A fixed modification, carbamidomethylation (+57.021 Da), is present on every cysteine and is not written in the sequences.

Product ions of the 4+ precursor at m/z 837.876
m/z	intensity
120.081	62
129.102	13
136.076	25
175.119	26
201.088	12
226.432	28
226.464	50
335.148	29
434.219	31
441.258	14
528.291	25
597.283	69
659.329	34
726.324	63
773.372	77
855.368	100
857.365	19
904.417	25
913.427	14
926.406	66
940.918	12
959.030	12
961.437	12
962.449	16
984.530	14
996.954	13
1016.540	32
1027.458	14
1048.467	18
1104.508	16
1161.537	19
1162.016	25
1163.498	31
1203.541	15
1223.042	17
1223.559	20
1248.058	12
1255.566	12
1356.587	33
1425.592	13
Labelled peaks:
175.119 → y1
335.148 → y2
434.219 → y3
597.283 → y4
726.324 → y5
855.368 → y6
926.406 → y7
1027.458 → y8
1356.587 → y11
962.449 → y16++
1223.042 → y21++
441.258 → b4
528.291 → b5
659.329 → b6
773.372 → b7
904.417 → b8
961.437 → b9
1048.467 → b10
1163.498 → b11
1425.592 → b13
996.954 → b18++
1104.508 → b20++
1161.537 → b21++
120.081 → b2-NH3++
1203.541 → b22-NH3++
201.088 → int. AE
136.076 → Y immonium
Possible identities: {"RVGQSMNMGSDFDVFAHITNNTAEEYVCR": "99%"}
Calculated mass: 3347.4758 Da
Cleavages seen: 19 of 28
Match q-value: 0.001
Source protein: Protein-glutamine gamma-glutamyltransferase 2 (TGM2, P21980)
Organism: Homo sapiens
Measured neutral mass: 3347.475 Da

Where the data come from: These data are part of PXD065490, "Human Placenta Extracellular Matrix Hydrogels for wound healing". Derived from Homo sapiens. Conditions of this sample: material: decellularized placental extracellular matrix. Cleavage enzyme: trypsin. The data come from Orbitrap Exploris 480.